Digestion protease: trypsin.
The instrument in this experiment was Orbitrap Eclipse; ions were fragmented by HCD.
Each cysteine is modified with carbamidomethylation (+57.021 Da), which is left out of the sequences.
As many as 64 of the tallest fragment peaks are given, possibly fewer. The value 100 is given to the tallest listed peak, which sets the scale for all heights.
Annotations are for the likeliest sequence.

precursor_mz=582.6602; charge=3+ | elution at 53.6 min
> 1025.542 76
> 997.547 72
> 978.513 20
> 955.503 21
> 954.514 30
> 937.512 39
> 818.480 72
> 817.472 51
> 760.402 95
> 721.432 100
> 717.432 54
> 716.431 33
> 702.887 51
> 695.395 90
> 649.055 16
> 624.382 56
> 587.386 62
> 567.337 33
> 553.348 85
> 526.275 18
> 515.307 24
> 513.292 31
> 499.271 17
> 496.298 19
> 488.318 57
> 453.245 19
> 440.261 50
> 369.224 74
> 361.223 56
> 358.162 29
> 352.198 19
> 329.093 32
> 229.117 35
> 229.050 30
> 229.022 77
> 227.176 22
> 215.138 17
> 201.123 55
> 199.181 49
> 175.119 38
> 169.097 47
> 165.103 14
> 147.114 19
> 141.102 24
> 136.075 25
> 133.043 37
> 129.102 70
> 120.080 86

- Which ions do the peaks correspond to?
  y1 +R = 175.119, y3 +PP = 369.224, y4 +A = 440.261, y5 +L = 553.348, y6 +A = 624.382, y7 +P = 721.432, y7^2 = 361.223, y15^2 = 702.887, y16^2 +D = 760.402, b2 +LL = 227.176, b10 = 954.514, b11 +A = 1025.542, y3-NH3 = 352.198, a2 = 199.181, a11 = 997.547

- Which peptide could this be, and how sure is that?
  LLDSRPAGSGAPALAPPR
ID confidence: high
Another precursor seems to contribute: EGCTEVSLLR [z=2] - y4 = 488.318, y5 = 587.386, y6 = 716.431, y7 = 817.472